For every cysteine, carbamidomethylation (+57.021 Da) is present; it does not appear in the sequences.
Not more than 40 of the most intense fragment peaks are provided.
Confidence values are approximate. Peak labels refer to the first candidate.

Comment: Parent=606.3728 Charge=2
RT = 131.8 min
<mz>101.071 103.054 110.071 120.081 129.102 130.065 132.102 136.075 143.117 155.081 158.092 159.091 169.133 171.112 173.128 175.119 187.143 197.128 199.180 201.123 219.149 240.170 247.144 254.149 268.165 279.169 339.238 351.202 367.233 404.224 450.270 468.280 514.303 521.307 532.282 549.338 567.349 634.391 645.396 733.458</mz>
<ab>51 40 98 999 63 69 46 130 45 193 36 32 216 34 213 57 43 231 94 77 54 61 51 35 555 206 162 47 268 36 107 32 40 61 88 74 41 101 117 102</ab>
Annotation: 132.10: y1 +L, 279.17: y2 +F, 645.40: y6, 201.12: b2 +TV, 468.28: b5 +PVA, 567.35: b6 +V, 450.27: b5-H2O, 549.34: b6-H2O, 173.13: a2, 254.15: internal-VPG, 268.17: internal-PVA, 367.23: internal-VPVA, 514.30: internal-PGIVF, 521.31: internal-PVAVPG, 120.08: Imm-F
Leading candidate: TVPVAVPGIVFL (0.80)
Observed mass: 1210.731 Da

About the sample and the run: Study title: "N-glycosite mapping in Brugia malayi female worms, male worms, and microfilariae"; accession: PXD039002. Species: Brugia malayi. Digest: trypsin. The fragmentation method was HCD, and the measurements were made on Q Exactive.